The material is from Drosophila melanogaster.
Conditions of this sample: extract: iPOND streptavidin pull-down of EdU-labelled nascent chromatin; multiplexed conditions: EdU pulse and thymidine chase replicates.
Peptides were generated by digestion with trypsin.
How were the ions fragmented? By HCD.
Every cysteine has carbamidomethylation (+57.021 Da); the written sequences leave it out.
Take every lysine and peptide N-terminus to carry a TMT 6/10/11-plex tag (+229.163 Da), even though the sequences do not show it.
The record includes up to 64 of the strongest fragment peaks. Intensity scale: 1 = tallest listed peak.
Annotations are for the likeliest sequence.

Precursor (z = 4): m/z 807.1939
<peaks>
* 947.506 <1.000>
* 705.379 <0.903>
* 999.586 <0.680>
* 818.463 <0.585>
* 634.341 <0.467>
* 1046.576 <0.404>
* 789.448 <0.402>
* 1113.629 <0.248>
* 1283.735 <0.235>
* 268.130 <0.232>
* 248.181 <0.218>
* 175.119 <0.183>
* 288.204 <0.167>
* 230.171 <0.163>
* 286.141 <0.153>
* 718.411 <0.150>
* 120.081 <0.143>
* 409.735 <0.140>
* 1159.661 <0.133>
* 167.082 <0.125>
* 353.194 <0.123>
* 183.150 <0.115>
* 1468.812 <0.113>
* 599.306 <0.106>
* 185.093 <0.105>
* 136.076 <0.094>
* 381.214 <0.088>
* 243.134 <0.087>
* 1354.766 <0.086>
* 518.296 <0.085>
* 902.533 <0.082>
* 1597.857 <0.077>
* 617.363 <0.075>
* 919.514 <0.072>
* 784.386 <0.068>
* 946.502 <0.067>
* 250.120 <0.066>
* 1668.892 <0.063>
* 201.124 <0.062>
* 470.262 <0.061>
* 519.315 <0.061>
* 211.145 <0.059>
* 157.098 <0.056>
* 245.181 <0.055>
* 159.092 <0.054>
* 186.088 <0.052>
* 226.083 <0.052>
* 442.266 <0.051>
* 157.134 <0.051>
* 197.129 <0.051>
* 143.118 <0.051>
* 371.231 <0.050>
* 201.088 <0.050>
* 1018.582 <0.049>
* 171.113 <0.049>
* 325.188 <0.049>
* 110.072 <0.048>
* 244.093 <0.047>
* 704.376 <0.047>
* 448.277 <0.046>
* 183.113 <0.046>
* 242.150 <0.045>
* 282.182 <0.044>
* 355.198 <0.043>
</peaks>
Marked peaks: {"175.12": "y1", "288.20": "y2", "518.30": "y4", "617.36": "y5", "718.41": "y6", "789.45": "y7", "902.53": "y8", "999.59": "y9", "1113.63": "y10", "1283.74": "y12", "1354.77": "y13", "1468.81": "y14", "1597.86": "y15", "1668.89": "y16", "448.28": "b2", "519.32": "b3", "634.34": "b4", "705.38": "b5", "818.46": "b6", "947.51": "b7", "1046.58": "b8", "1159.66": "b9", "919.51": "a7", "1018.58": "a8", "143.12": "internal GL-CO", "157.10": "internal PS-CO", "167.08": "internal PS-H2O", "171.11": "internal GL", "183.11": "internal TV-H2O", "183.15": "internal IP-CO", "185.09": "internal PS", "186.09": "internal NA", "201.09": "internal AE", "201.12": "internal TV", "211.15": "internal IP", "226.08": "internal EN-H2O", "242.15": "internal AGL", "243.13": "internal LE", "244.09": "internal EN", "268.13": "internal PST-H2O", "282.18": "internal PIA", "286.14": "internal PST", "325.19": "internal LNP", "470.26": "internal PSTLA", "599.31": "internal PSTLAE", "120.08": "immonium F", "230.17": "tag ion"}
Sequences that fit: {"AFADALEVIPSTLAENAGLNPIATVTELR": "99%"}
PTMs: only the fixed ones | Formula: C141[13C]4H238N35[15N]O46 | Monoisotopic mass: 3224.7495 Da | Intensity explained: 86% | Bond coverage: 22 of 28 | From protein: T-complex protein 1 subunit delta (CCT4, Q9VK69) | Taxon: Drosophila melanogaster | Measured neutral mass: 3224.746 Da | Stretches of unproven order: A1-F2, P10-L13, G18-L19, T26-E27